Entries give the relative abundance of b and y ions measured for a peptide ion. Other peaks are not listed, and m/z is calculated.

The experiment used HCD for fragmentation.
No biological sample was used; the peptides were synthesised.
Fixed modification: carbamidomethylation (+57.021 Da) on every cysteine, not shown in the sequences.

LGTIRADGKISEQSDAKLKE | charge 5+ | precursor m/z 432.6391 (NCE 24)
148.060 = 24.37 = y1
171.113 = 14.88 = b2
259.171 = 3.59 = y4 2+
276.155 = 3.90 = y2
294.689 = 100.00 = y5 2+
352.203 = 1.22 = y6 2+
389.239 = 12.60 = y3
395.719 = 4.59 = y7 2+
416.554 = 4.90 = y11 3+
456.767 = 8.24 = b9 2+
459.252 = 1.98 = y12 3+
459.748 = 4.09 = y8 2+
478.260 = 53.76 = y13 3+
486.263 = 2.68 = b14 3+
524.269 = 5.97 = y9 2+
524.606 = 10.77 = b15 3+
540.281 = 2.49 = y15 3+
567.786 = 17.03 = y10 2+
588.372 = 2.54 = y5
592.315 = 8.40 = y16 3+
621.346 = 1.84 = b12 2+
624.328 = 10.89 = y11 2+
630.009 = 5.40 = y17 3+
703.398 = 2.59 = y6
790.430 = 2.26 = y7

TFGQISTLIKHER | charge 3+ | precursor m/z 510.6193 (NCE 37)
175.119 = 73.58 = y1
249.123 = 31.37 = b2
285.161 = 4.83 = y4 2+
304.162 = 17.29 = y2
306.145 = 6.98 = b3
341.703 = 5.46 = y5 2+
398.245 = 12.77 = y6 2+
441.220 = 60.94 = y3
448.769 = 14.50 = y7 2+
492.285 = 45.51 = y8 2+
548.827 = 28.71 = y9 2+
569.315 = 79.05 = y4
612.857 = 5.82 = y10 2+
641.367 = 48.22 = y11 2+
682.399 = 60.35 = y5
714.902 = 5.04 = y12 2+
795.484 = 42.63 = y6
896.531 = 47.19 = y7
983.563 = 100.00 = y8
1096.647 = 35.67 = y9

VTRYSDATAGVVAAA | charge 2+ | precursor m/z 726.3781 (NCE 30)
161.092 = 22.52 = y2
232.129 = 11.28 = y3
331.198 = 8.03 = y4
447.719 = 4.21 = b8 2+
483.238 = 6.19 = b9 2+
511.749 = 66.50 = b10 2+
561.283 = 79.88 = b11 2+
610.817 = 17.29 = b12 2+
722.347 = 12.78 = b6
793.384 = 8.89 = b7
894.432 = 10.73 = b8
965.469 = 14.59 = b9
1022.490 = 100.00 = b10
1121.559 = 81.79 = b11
1220.627 = 24.66 = b12
1291.664 = 9.83 = b13

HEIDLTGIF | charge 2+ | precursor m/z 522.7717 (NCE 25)
166.086 = 48.19 = y1
267.109 = 1.54 = b2
279.170 = 4.52 = y2
304.656 = 0.46 = b5 2+
336.192 = 1.20 = y3
355.179 = 1.30 = b6 2+
380.193 = 1.46 = b3
383.690 = 1.32 = b7 2+
437.239 = 0.91 = y4
440.232 = 0.73 = b8 2+
495.220 = 2.81 = b4
608.304 = 5.91 = b5
709.352 = 7.15 = b6
766.373 = 100.00 = b7
879.457 = 45.51 = b8

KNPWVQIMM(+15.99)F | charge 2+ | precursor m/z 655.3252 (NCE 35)
166.086 = 100.00 = y1
243.145 = 20.60 = b2
313.122 = 84.77 = y2
377.206 = 20.25 = b6 2+
433.748 = 9.44 = b7 2+
444.162 = 31.27 = y3
499.268 = 4.31 = b8 2+
526.277 = 9.14 = b4
557.246 = 2.87 = y4
625.346 = 22.84 = b5
685.305 = 4.74 = y5
753.404 = 29.17 = b6
866.488 = 27.80 = b7
997.529 = 13.15 = b8
1067.505 = 1.84 = y8

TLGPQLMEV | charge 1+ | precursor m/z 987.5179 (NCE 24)
497.272 = 22.57 = b5
610.356 = 64.40 = b6
619.312 = 2.14 = y5
716.365 = 48.24 = y6
741.396 = 74.66 = b7
773.386 = 100.00 = y7
870.439 = 73.10 = b8
886.470 = 3.83 = y8

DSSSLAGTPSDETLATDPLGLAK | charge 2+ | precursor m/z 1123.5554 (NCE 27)
147.113 = 2.76 = y1
203.066 = 3.67 = b2
218.150 = 11.44 = y2
290.098 = 1.53 = b3
331.234 = 2.98 = y3
377.130 = 7.18 = b4
388.255 = 13.54 = y4
490.214 = 13.67 = b5
501.340 = 1.23 = y5
561.251 = 18.91 = b6
598.392 = 77.98 = y6
618.273 = 8.45 = b7
713.419 = 14.56 = y7
719.321 = 23.72 = b8
764.399 = 13.39 = y15 2+
814.467 = 15.87 = y8
814.923 = 3.80 = y16 2+
843.433 = 1.45 = y17 2+
878.952 = 3.94 = y18 2+
885.504 = 23.44 = y9
935.494 = 2.99 = y19 2+
998.588 = 7.40 = y10
1099.636 = 9.49 = y11
1228.678 = 4.59 = y12
1343.705 = 6.97 = y13
1430.737 = 4.49 = y14
1527.790 = 100.00 = y15
1628.838 = 7.14 = y16
1685.859 = 18.33 = y17
1756.896 = 8.00 = y18

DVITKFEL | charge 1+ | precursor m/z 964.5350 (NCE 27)
215.103 = 25.83 = b2
328.187 = 44.80 = b3
408.213 = 6.74 = y3
429.234 = 89.16 = b4
536.308 = 48.88 = y4
557.329 = 20.79 = b5
637.356 = 63.82 = y5
704.398 = 100.00 = b6
750.440 = 18.47 = y6
833.440 = 82.32 = b7
849.508 = 5.02 = y7

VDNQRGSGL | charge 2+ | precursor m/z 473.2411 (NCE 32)
132.102 = 13.45 = y1
189.123 = 10.83 = y2
215.103 = 16.81 = b2
489.278 = 8.75 = y5
613.305 = 3.62 = b5
617.337 = 11.42 = y6
731.379 = 70.90 = y7
757.359 = 5.47 = b7
814.380 = 6.74 = b8
846.406 = 100.00 = y8

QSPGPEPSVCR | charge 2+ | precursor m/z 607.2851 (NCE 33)
175.119 = 7.13 = y1
216.098 = 9.22 = b2
309.655 = 3.11 = y5 2+
313.151 = 1.31 = b3
335.150 = 2.69 = y2
370.172 = 0.98 = b4
422.703 = 19.42 = y7 2+
434.218 = 1.20 = y3
451.213 = 6.01 = y8 2+
499.740 = 100.00 = y9 2+
521.250 = 2.96 = y4
543.256 = 6.16 = y10 2+
596.267 = 1.05 = b6
618.303 = 47.63 = y5
747.345 = 3.63 = y6
844.398 = 10.78 = y7
901.420 = 13.50 = y8
998.472 = 26.71 = y9
1085.504 = 1.07 = y10

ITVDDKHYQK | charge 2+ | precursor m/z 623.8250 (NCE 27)
147.113 = 17.64 = y1
215.139 = 50.15 = b2
275.171 = 8.94 = y2
409.711 = 4.39 = y6 2+
429.234 = 6.65 = b4
438.235 = 17.15 = y3
467.225 = 14.59 = y7 2+
516.759 = 71.19 = y8 2+
544.261 = 10.75 = b5
550.772 = 20.07 = b9 2+
567.283 = 100.00 = y9 2+
575.294 = 29.08 = y4
672.356 = 5.82 = b6
703.389 = 18.42 = y5
809.415 = 2.66 = b7
818.416 = 17.10 = y6
933.442 = 41.65 = y7
972.479 = 12.68 = b8
1032.511 = 56.10 = y8
1100.537 = 13.29 = b9
1133.559 = 12.55 = y9

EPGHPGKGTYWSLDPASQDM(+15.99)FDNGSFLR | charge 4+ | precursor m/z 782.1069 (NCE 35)
175.119 = 56.10 = y1
284.124 = 11.70 = b3
288.203 = 17.07 = y2
421.183 = 16.70 = b4
435.271 = 13.00 = y3
522.303 = 14.09 = y4
579.325 = 46.26 = y5
649.302 = 7.51 = b12 2+
693.368 = 100.00 = y6
763.357 = 17.36 = b14 2+
808.395 = 81.54 = y7
861.421 = 4.08 = b9
955.463 = 55.66 = y8
1024.485 = 5.06 = b10
1102.499 = 6.01 = y9
1217.526 = 5.23 = y10

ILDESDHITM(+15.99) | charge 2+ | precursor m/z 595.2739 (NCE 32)
166.053 = 24.80 = y1
227.175 = 36.74 = b2
267.101 = 22.75 = y2
342.202 = 12.92 = b3
380.185 = 4.91 = y3
517.244 = 21.15 = y4
538.732 = 2.09 = y9 2+
558.277 = 1.56 = b5
632.271 = 8.05 = y5
673.304 = 2.48 = b6
719.303 = 23.21 = y6
810.363 = 35.69 = b7
848.345 = 20.47 = y7
923.447 = 4.21 = b8
963.372 = 100.00 = y8
1024.495 = 2.15 = b9
1076.456 = 30.49 = y9